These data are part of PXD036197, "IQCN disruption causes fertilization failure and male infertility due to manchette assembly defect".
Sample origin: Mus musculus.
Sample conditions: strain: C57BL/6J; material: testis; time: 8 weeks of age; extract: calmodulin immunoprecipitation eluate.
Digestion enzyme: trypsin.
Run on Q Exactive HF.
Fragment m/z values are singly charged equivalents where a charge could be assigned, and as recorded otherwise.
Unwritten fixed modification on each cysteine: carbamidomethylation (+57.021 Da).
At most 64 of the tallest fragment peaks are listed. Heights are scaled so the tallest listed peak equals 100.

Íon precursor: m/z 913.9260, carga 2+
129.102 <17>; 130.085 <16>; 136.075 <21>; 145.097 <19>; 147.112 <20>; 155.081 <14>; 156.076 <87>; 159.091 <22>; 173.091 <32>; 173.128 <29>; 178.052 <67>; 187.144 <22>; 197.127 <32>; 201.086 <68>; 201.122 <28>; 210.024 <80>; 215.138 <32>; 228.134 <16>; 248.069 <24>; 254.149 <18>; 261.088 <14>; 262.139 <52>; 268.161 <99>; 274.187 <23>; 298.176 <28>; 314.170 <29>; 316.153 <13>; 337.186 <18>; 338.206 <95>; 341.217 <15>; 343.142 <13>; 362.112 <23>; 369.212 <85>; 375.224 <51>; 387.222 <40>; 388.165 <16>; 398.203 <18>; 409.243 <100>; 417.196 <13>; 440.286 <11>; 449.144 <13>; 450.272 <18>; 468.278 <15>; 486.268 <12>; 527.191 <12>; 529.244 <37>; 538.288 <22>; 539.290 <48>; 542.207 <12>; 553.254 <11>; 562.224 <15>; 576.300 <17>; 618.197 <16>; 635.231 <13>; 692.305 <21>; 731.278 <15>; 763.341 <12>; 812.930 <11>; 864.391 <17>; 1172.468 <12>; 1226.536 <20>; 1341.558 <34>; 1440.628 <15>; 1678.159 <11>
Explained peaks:
156.076 y1+
398.203 y3+
529.244 y4+
692.305 y5+
763.341 y6+
864.391 y7+
1226.536 y11+
1341.558 y12+
1440.628 y13+
173.091 b2+
387.222 b4+
155.081 b2-H2O+
268.161 b3-H2O+
369.212 b4-H2O+
468.278 b5-H2O+
145.097 a2+
417.196 TVDT internal
136.075 Y immonium
Proposed peptides:
* ATLTVDTSSSTAYMELH, 99%
PTMs: none | Chemical formula: C77H123N19O30S | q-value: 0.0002 | Observed mass: 1825.837 Da